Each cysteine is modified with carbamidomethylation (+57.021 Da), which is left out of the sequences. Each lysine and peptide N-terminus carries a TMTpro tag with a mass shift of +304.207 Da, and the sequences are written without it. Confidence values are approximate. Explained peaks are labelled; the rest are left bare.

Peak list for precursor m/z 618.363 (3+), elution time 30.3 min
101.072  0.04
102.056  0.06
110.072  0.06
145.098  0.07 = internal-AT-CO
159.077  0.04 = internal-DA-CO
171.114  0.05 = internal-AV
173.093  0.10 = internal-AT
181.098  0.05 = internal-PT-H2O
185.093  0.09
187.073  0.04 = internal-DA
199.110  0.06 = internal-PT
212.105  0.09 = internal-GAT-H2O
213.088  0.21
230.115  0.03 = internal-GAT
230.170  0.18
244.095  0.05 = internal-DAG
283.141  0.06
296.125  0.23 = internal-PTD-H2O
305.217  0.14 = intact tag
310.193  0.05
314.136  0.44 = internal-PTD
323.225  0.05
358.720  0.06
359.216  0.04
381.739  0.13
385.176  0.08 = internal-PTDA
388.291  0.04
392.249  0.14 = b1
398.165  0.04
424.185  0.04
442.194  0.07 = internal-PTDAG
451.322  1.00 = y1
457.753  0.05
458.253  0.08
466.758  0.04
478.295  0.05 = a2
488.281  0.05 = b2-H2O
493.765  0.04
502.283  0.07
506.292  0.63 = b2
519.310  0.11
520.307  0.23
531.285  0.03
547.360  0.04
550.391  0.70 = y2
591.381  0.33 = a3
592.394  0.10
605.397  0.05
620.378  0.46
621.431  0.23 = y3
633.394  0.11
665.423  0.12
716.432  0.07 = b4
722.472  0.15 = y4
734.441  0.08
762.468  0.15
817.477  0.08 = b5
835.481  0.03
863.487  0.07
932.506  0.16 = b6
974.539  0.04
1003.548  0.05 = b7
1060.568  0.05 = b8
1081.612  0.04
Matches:
1. SNLPTDAGATAVK, 0.99
Modified residues: only the fixed ones; Explained intensity: 63%; Backbone bonds with an ion: 11 of 12; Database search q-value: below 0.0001; From protein: Phosphatidylinositol 3,4,5-trisphosphate-dependent Rac exchanger 1 protein (Prex1, Q69ZK0); Location: 1507-1519; Neutral mass: 1852.067 Da; Residues the ladder does not order: L3-P4

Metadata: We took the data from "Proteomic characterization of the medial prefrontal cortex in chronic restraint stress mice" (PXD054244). Source species: Mus musculus. Recorded for this sample: material: medial prefrontal cortex. Proteins were proteolysed with trypsin. Acquired on Orbitrap Fusion Lumos.